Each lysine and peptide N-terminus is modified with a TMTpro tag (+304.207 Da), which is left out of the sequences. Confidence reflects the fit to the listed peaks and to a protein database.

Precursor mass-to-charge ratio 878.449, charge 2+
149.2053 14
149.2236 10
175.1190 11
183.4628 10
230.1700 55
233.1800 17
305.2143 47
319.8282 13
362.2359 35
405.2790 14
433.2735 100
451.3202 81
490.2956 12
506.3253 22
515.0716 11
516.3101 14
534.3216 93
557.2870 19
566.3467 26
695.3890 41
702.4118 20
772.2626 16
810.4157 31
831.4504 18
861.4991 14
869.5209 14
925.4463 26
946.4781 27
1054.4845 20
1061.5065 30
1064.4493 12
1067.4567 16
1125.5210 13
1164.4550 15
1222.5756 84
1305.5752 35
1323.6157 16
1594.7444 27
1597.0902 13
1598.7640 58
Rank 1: GATPAEDDEDK [very strong, 99%]
PTMs: only the fixed ones | Elemental formula: C61[13C]14H120N14[15N]4O29 | Share of listed intensity explained: 69% | Cleavages seen: 10 of 10 | Protein match: Elongation factor 1-delta (Eef1d, P57776) | Position in protein: 145-155 | Order taken from the database: none
Explained peaks:
y1 +K	451.3202
y2 +D	566.3467
y3 +E	695.3890
y4 +D	810.4157
y5 +D	925.4463
y6 +E	1054.4845
y7 +A	1125.5210
y8 +P	1222.5756
y9 +T	1323.6157
b1 +G	362.2359
b2 +A	433.2735
b3 +T	534.3216
b5 +PA	702.4118
b6 +E	831.4504
b7 +D	946.4781
b8 +D	1061.5065
b10 +ED	1305.5752
b3-H2O	516.3101
a2	405.2790
a3	506.3253
tag ion	305.2143

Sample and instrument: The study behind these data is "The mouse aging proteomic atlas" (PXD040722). The sample was prepared from Mus musculus. Conditions of this sample: strain: C57BL/6J; genotype: wild type; mixed in run: ages 6, 15, 24 and 30 months. Peptides were generated by digestion with trypsin. Acquisition instrument: Orbitrap Fusion Lumos.